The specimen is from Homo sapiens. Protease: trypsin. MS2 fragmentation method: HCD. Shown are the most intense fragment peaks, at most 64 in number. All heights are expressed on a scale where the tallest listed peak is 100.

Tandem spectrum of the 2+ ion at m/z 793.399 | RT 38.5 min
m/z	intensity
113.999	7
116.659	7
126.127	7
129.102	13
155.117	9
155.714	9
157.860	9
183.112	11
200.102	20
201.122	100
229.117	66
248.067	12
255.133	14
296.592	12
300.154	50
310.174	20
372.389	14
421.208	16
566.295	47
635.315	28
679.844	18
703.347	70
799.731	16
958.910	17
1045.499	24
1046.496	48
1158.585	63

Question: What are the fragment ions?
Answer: y(2) 310.174, y(4) 566.295, y(5) 703.347, y(8) 1045.499, y(9) 1158.585, b(2) 229.117, b(3) 300.154, y(1)-H2O 129.102, y(3)-NH3 421.208, y(10)-NH3^2 635.315, a(2) 201.122, internal AQ 200.102

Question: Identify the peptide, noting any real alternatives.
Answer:
1) N[+0.9840]LAQLNDIHQQYK: 0.99

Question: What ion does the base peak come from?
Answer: The ion at m/z 201.122 is a(2), corresponding to the first 2 residues (NL), charge 1+, minus CO.